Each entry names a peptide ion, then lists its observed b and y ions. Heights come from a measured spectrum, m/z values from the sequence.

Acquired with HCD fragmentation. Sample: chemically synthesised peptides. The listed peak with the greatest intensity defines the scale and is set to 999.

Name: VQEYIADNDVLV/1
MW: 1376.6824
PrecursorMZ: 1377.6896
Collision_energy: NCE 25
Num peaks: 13
228.134 197 b2
357.177 366 b3
520.240 664 b4
633.324 769 b5
704.361 462 b6
745.373 190 y7
819.388 340 b7
858.457 155 y8
933.431 175 b8
1021.520 77 y9
1048.458 919 b9
1147.527 999 b10
1260.611 369 b11

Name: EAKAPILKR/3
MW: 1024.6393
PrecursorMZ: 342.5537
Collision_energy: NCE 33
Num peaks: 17
175.119 555 y1
201.087 7 b2
208.653 32 y3++
249.140 4 b5++
265.195 9 y4++
303.214 449 y2
313.721 206 y5++
329.182 16 b3
349.240 55 y6++
400.219 95 b4
413.287 10 y7++
416.298 999 y3
497.272 34 b5
529.382 203 y4
610.356 6 b6
626.435 236 y5
697.472 95 y6

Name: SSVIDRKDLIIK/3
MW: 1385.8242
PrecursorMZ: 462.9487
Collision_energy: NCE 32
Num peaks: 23
147.113 351 y1
175.071 273 b2
260.197 328 y2
274.140 43 b3
373.281 33 y3
443.298 169 y7++
451.241 17 b8++
486.365 92 y4
500.811 243 y8++
507.783 22 b9++
557.353 999 y9++
601.392 25 y5
606.887 803 y10++
620.867 4 b11++
650.403 371 y11++
729.487 11 y6
786.447 6 b7
885.588 4 y7
901.474 10 b8
1000.615 11 y8
1014.558 15 b9
1113.699 9 y9
1127.642 14 b10

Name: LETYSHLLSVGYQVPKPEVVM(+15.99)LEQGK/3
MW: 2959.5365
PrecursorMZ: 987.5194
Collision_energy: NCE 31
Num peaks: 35
147.113 182 y1
204.134 444 y2
243.134 371 b2
332.193 881 y3
344.182 194 b3
461.235 230 y4
479.256 74 b8++
573.297 280 y10++
574.320 177 y5
600.817 76 b11++
685.871 359 y12++
721.355 184 y6
731.336 379 b6
735.405 69 y13++
746.378 93 b13++
795.912 61 b14++
820.423 150 y7
844.420 649 b7
880.966 86 y15++
909.477 87 y16++
919.492 106 y8
957.504 622 b8
1002.527 188 y18++
1044.536 236 b9
1059.069 300 y19++
1115.611 217 y20++
1143.604 245 b10
1145.587 999 y10
1184.141 117 y21++
1200.626 337 b11
1227.657 273 y22++
1363.689 266 b12
1370.735 781 y12
1491.748 311 b13
1590.816 417 b14

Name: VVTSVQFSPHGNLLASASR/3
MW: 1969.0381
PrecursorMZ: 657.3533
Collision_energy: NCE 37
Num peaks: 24
175.119 237 y1
199.144 831 b2
262.151 87 y2
300.192 126 b3
333.188 112 y3
387.224 46 b4
420.220 217 y4
491.257 392 y5
513.278 682 y10++
561.804 487 y11++
604.341 312 y6
605.320 215 y12++
678.855 180 y13++
717.425 176 y7
742.884 89 y14++
831.468 224 y8
835.934 55 y16++
886.458 124 y17++
888.490 836 y9
1025.549 281 y10
1122.601 999 y11
1209.633 461 y12
1356.702 254 y13
1484.760 69 y14

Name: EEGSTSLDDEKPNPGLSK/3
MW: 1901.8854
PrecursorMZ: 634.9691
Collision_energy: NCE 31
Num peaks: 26
147.113 99 y1
234.145 222 y2
251.155 13 y5++
259.092 173 b2
316.114 18 b3
347.229 35 y3
356.703 57 y7++
404.250 32 y4
420.751 66 y8++
485.272 111 y9++
501.303 300 y5
542.785 165 y10++
600.299 505 y11++
615.346 36 y6
656.841 521 y12++
700.357 999 y13++
712.399 563 y7
750.881 584 y14++
794.397 140 y15++
822.907 569 y16++
840.494 86 y8
887.429 28 y17++
969.536 62 y9
1084.563 59 y10
1199.590 97 y11
1312.674 20 y12

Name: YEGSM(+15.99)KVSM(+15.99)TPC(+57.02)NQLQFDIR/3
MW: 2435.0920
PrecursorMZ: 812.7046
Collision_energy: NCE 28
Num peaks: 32
175.119 201 y1
288.203 984 y2
293.113 543 b2
350.135 102 b3
403.230 226 y3
437.167 28 b4
523.220 27 b9++
550.298 402 y4
573.744 101 b10++
622.270 23 b11++
645.817 999 y10++
678.357 718 y5
696.340 227 y11++
702.286 28 b12++
712.297 108 b6
759.307 88 b13++
791.441 584 y6
811.365 220 b7
823.336 204 b14++
879.878 96 b15++
919.500 261 y7
926.956 35 y15++
1000.474 47 y16++
1033.542 322 y8
1043.990 36 y17++
1045.433 104 b9
1072.500 565 y18++
1137.022 39 y19++
1146.481 331 b10
1193.573 148 y9
1290.626 435 y10
1391.674 29 y11

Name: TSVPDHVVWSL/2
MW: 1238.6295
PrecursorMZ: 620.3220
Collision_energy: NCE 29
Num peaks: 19
110.071 20 H immonium
132.102 443 y1
189.087 437 b2
219.134 999 y2
288.155 66 b3
385.208 29 b4
405.213 248 y3
418.219 36 b8++
476.748 78 y8++
511.259 63 b9++
526.282 59 y9++
554.775 126 b10++
637.294 93 b6
736.362 248 b7
835.431 761 b8
952.489 948 y8
1021.510 428 b9
1051.557 125 y9
1108.542 171 b10

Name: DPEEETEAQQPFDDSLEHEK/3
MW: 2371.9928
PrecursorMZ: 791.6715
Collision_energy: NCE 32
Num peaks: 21
147.113 46 y1
213.087 180 b2
276.155 38 y2
342.130 320 b3
371.690 30 y6++
413.214 263 y3
471.172 222 b4
542.257 114 y4
560.251 32 y9++
600.215 207 b5
608.778 496 y10++
701.262 178 b6
742.373 190 y6
830.305 355 b7
857.400 186 y7
901.342 375 b8
972.427 284 y8
1029.401 96 b9
1119.495 196 y9
1157.459 33 b10
1216.548 999 y10

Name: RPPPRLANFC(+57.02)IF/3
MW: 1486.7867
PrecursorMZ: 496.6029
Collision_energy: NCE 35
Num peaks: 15
166.086 748 y1
254.161 58 b2
279.170 69 y2
302.688 49 b5++
351.214 10 b3
359.230 26 b6++
394.748 91 b7++
451.770 999 b8++
525.304 450 b9++
604.368 8 b5
605.319 777 b10++
661.861 29 b11++
902.532 7 b8
1049.600 8 b9
1209.631 9 b10

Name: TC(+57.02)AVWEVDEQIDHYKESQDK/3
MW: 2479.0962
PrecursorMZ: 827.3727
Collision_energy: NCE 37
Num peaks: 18
147.113 168 y1
262.086 863 b2
262.140 180 y2
333.123 999 b3
390.198 48 y3
432.191 104 b4
477.230 329 y4
606.273 173 y5
734.368 224 y6
817.868 67 y13++
867.402 75 y14++
897.431 227 y7
1034.490 280 y8
1074.498 57 y17++
1149.517 232 y9
1262.601 126 y10
1634.729 116 y13
1733.798 61 y14